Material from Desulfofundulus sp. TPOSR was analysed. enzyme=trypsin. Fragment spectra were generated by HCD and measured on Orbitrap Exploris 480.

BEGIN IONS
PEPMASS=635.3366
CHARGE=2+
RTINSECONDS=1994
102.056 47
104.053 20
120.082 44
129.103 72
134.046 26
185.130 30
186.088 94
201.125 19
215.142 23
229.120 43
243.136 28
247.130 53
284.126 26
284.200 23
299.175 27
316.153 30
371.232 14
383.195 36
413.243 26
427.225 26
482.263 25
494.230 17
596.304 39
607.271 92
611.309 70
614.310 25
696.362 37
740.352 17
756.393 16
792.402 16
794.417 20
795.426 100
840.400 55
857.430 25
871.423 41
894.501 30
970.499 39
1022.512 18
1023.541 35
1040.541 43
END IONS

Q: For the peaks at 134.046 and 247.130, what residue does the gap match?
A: With a residue mass of 113.084, leucine or isoleucine (L/I) matches the gap of 113.084.

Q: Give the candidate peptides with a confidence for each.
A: LAVEPGEVVEID
Est. probability: 99%

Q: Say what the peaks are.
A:
| m/z | ion |
|---|---|
| 795.426 | b8 |
| 611.309 | internal PGEVVE |
| 247.130 | y2 |
| 102.056 | imm E |
| 229.120 | y2-18 |
| 696.362 | b7 |
| 383.195 | internal VEPG |
| 1023.541 | b10 |
| 894.501 | b9 |
| 185.130 | b2 |
| 134.046 | y1 |
| 284.126 | internal EPG |
| 413.243 | b4 |
| 482.263 | internal PGEVV |
| 857.430 | y8 |
| 284.200 | b3 |